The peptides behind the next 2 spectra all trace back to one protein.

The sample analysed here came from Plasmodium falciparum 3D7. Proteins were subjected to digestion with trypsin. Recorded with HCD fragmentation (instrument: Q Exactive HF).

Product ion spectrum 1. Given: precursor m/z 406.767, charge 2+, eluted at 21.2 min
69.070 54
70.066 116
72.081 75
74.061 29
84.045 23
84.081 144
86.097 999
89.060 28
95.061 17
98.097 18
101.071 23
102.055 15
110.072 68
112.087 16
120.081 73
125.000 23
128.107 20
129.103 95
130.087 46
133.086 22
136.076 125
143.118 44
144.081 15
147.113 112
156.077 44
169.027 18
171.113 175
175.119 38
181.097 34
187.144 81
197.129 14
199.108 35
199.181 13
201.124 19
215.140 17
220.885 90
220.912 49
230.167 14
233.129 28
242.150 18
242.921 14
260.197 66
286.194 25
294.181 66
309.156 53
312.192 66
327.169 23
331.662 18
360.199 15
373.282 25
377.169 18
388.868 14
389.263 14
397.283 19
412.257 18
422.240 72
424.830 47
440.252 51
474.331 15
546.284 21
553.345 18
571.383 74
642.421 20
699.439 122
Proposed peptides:
1. IGAPTIIK | high, 99%
Fragment matches: imm P 70.07; imm T 74.06; imm K-NH3 84.08; imm L/I 86.10; y1-H2O 129.10; y1-NH3 130.09; a2 143.12; y1 147.11; b2 171.11; PT-H2O internal 181.10; TI-CO internal 187.14; TI-H2O internal 197.13; PT internal 199.11; TI internal 215.14; b3 242.15; y2 260.20; y5++ 286.19; PTI-H2O internal 294.18; PTI internal 312.19; GAPT internal 327.17; y3 373.28; a5 412.26; b5-H2O 422.24; b5 440.25; y4 474.33; y5 571.38; y6 642.42; y7 699.44

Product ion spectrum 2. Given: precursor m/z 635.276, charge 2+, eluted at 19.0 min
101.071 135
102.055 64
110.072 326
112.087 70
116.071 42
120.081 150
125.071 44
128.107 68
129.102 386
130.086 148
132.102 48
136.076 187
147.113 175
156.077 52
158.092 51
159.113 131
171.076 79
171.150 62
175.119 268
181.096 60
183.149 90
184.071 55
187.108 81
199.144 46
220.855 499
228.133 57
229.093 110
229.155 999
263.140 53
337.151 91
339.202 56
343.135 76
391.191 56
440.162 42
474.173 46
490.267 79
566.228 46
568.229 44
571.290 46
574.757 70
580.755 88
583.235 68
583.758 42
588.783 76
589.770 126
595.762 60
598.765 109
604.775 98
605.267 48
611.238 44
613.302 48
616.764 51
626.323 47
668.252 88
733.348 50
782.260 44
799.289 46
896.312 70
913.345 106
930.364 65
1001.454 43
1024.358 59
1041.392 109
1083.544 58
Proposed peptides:
1. NNNMHGMNQPI | high, 99%
Fragment matches: imm Q 101.07; imm H 110.07; y1 132.10; b2 229.09; y2 229.16; y3-H2O 339.20; b3 343.14; b4 474.17; b5 611.24; b6 668.25; b7-NH3 782.26; b7 799.29; b8-NH3 896.31; b8 913.35; b9-NH3 1024.36; b9 1041.39

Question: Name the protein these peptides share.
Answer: Ubiquitin-like protein, putative (PF3D7_0922100, Q8I2T2).